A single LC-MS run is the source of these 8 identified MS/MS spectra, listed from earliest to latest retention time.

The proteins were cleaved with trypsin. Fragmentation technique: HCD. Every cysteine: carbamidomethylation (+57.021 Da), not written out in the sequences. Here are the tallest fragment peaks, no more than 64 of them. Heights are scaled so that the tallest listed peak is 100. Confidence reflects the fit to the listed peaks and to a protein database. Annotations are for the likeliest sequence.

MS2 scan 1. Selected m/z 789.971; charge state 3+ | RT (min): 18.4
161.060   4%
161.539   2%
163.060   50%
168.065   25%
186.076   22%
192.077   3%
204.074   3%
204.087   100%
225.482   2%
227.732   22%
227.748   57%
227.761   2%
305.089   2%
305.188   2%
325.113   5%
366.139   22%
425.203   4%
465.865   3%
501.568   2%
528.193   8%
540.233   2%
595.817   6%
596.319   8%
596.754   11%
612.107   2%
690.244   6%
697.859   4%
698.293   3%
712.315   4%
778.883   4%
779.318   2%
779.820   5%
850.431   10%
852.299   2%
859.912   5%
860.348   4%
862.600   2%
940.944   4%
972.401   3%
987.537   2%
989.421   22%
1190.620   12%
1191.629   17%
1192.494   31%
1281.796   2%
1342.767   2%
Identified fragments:
425.203,y3
540.233,y4
712.315,y6
168.065,ox HexNAc-2H2O
186.076,ox HexNAc-H2O
204.087,ox HexNAc
366.139,ox HexHexNAc
465.865,Y2³⁺
528.193,ox Hex2HexNAc
596.754,Y1²⁺
698.293,Y2²⁺
779.318,Y3²⁺
860.348,Y4²⁺
989.421,Y0
1192.494,Y1
Best match: N(+1378.48)YTADYDK
Probability: 0.90
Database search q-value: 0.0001; Measured neutral mass: 2366.891 Da

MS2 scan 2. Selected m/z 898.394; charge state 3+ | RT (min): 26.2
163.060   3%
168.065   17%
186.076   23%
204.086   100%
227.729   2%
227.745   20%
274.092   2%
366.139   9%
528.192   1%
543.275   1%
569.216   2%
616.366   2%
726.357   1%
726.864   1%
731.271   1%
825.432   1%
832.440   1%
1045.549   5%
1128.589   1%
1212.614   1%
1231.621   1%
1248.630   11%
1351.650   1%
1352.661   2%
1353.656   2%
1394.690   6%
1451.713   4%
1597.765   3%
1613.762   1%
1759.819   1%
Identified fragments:
616.366,y6
832.440,y8
543.275,b5
168.065,ox HexNAc-2H2O
186.076,ox HexNAc-H2O
204.086,ox HexNAc
366.139,ox HexHexNAc
528.192,ox Hex2HexNAc
726.357,Y2²⁺
1045.549,Y0
1248.630,Y1
1394.690,Y1+Fuc
1451.713,Y2
1597.765,Y2+Fuc
1613.762,Y3
726.864,Y2²⁺ M+1
Best match: N(+1647.61)VTDLVEGAK
Probability: 0.90
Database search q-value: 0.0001; Measured neutral mass: 2692.160 Da

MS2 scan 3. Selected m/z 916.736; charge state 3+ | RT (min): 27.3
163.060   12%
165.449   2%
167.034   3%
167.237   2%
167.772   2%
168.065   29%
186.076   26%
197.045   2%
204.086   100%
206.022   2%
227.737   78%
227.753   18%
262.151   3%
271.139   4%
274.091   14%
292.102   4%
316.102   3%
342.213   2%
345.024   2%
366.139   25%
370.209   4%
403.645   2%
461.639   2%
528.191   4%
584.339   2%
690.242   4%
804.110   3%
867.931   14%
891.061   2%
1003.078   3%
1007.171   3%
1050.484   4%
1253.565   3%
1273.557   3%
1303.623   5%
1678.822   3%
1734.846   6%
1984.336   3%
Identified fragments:
262.151,y2
271.139,b3
370.209,b4
584.339,b6
342.213,a4
168.065,ox HexNAc-2H2O
186.076,ox HexNAc-H2O
204.086,ox HexNAc
366.139,ox HexHexNAc
528.191,ox Hex2HexNAc
867.931,Y1²⁺
1050.484,Y3²⁺
1734.846,Y1
Best match: GVNVITVNATDADSR plus an N-glycan near 1216 Da; its composition is open
Probability: 0.90
Measured neutral mass: 2747.186 Da

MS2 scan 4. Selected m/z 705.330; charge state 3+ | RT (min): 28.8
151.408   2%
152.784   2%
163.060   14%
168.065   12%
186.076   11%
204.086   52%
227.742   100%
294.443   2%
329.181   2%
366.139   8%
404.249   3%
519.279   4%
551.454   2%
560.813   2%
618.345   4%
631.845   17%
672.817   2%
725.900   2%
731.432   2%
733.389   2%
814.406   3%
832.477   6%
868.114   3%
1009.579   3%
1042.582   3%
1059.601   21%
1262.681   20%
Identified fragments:
404.249,y4
519.279,y5
618.345,y6
731.432,y7
832.477,y8
329.181,b3
168.065,ox HexNAc-2H2O
186.076,ox HexNAc-H2O
204.086,ox HexNAc
366.139,ox HexHexNAc
631.845,Y1²⁺
733.389,Y2²⁺
814.406,Y3²⁺
1059.601,Y0
1262.681,Y1
Best match: N(+1054.37)LTIVDSGLK
Probability: 0.90
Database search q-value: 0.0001; Measured neutral mass: 2112.968 Da

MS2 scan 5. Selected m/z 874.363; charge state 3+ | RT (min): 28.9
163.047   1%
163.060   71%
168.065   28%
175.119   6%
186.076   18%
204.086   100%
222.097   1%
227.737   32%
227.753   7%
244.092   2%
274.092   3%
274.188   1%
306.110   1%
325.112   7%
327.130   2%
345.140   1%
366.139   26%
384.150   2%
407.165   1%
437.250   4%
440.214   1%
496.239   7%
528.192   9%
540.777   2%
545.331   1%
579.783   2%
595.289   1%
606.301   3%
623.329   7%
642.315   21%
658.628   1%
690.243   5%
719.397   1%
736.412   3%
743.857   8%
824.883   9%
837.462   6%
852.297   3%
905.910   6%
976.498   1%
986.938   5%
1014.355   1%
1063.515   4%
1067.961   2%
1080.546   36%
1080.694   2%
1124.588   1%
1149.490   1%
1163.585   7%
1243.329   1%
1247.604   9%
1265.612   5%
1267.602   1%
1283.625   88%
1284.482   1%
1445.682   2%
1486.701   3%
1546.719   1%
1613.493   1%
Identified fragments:
175.119,y1
274.188,y2
437.250,y3
623.329,y4
736.412,y5
837.462,y6
244.092,b2
345.140,b3
606.301,y4-NH3
327.130,b3-H2O
440.214,b4-H2O
168.065,ox HexNAc-2H2O
186.076,ox HexNAc-H2O
204.086,ox HexNAc
366.139,ox HexHexNAc
496.239,Y2³⁺
528.192,ox Hex2HexNAc
540.777,Y0²⁺
642.315,Y1²⁺
743.857,Y2²⁺
824.883,Y3²⁺
905.910,Y4²⁺
986.938,Y5²⁺
1080.546,Y0
1283.625,Y1
1486.701,Y2
Best match: N(+1540.53)ETIWYVR
Probability: 0.90
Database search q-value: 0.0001; Measured neutral mass: 2620.067 Da

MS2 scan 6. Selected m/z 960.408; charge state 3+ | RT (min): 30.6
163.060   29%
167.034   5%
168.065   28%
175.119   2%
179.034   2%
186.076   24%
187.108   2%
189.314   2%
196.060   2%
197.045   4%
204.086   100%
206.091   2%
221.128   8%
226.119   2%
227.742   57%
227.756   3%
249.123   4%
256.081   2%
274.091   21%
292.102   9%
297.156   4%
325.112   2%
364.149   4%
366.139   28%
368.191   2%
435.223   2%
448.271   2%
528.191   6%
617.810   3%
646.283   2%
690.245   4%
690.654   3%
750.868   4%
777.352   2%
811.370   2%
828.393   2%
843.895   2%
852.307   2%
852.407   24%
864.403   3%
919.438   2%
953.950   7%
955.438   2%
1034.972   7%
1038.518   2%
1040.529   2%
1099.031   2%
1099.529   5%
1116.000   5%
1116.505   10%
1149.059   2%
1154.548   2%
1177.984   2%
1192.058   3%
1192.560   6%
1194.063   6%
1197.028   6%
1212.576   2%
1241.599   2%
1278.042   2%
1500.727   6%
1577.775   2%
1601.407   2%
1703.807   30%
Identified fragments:
448.271,y4
1038.518,y9
249.123,b2
364.149,b3
811.370,b7
617.810,y11-H2O²⁺
646.283,b6-H2O
221.128,a2
168.065,ox HexNAc-2H2O
186.076,ox HexNAc-H2O
204.086,ox HexNAc
366.139,ox HexHexNAc
528.191,ox Hex2HexNAc
750.868,Y0²⁺
852.407,Y1²⁺
953.950,Y2²⁺
1034.972,Y3²⁺
1116.000,Y4²⁺
1197.028,Y5²⁺
1500.727,Y0
1703.807,Y1
187.108,internal VS
1116.505,Y4²⁺ M+1
Best match: TFDVSNFQNSTIK plus an N-glycan near 1378 Da; its composition is open
Probability: 0.90
Measured neutral mass: 2878.202 Da

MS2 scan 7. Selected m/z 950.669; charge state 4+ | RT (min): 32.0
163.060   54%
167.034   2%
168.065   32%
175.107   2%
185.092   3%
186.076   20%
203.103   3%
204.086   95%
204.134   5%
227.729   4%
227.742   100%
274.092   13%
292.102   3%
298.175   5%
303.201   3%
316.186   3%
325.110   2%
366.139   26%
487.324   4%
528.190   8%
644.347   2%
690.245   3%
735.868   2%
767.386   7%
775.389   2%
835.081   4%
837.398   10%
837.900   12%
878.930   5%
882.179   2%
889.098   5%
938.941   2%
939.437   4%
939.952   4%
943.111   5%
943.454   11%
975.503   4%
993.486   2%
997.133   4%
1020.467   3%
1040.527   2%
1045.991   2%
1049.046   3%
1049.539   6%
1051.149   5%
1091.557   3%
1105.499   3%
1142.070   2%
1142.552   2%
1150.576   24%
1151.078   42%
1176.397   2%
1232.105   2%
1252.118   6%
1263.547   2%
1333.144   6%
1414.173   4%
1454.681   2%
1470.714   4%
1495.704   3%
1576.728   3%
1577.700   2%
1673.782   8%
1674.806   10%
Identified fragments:
204.134,y2
303.201,y3
487.324,y5
203.103,b2
316.186,b3
775.389,y14-H2O²⁺
185.092,b2-H2O
298.175,b3-H2O
175.107,a2
168.065,ox HexNAc-2H2O
186.076,ox HexNAc-H2O
204.086,ox HexNAc
366.139,ox HexHexNAc
528.190,ox Hex2HexNAc
767.386,Y1³⁺
835.081,Y2³⁺
889.098,Y3³⁺
943.111,Y4³⁺
997.133,Y5³⁺
1049.046,Y0²⁺
1150.576,Y1²⁺
1252.118,Y2²⁺
1333.144,Y3²⁺
1414.173,Y4²⁺
1049.539,Y0²⁺ M+1
1151.078,Y1²⁺ M+1
Best match: TTLVDNNTWNNSHIALVGK carrying about 1703 Da of N-glycan of unsettled composition
Probability: 0.90
Measured neutral mass: 3798.647 Da

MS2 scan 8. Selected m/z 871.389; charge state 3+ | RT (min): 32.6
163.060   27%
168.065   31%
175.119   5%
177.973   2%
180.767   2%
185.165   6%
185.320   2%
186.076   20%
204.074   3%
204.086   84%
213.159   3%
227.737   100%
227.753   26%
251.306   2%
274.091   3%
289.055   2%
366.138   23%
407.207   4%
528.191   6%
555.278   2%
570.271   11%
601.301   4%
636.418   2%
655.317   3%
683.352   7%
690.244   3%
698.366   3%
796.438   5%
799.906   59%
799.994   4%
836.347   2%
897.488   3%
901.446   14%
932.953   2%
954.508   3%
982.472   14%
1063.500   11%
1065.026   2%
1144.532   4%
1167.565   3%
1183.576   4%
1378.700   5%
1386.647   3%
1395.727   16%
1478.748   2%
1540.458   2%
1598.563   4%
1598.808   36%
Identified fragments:
175.119,y1
407.207,y3
570.271,y4
683.352,y5
796.438,y6
897.488,y7
954.508,y8
1183.576,y10
213.159,b2
185.165,a2
168.065,ox HexNAc-2H2O
186.076,ox HexNAc-H2O
204.086,ox HexNAc
366.138,ox HexHexNAc
528.191,ox Hex2HexNAc
601.301,Y2³⁺
655.317,Y3³⁺
698.366,Y0²⁺
799.906,Y1²⁺
901.446,Y2²⁺
982.472,Y3²⁺
1063.500,Y4²⁺
1144.532,Y5²⁺
1395.727,Y0
1598.808,Y1
Best match: LVDN(+1216.42)GTLLYTMR
Probability: 0.90
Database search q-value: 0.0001; Measured neutral mass: 2611.145 Da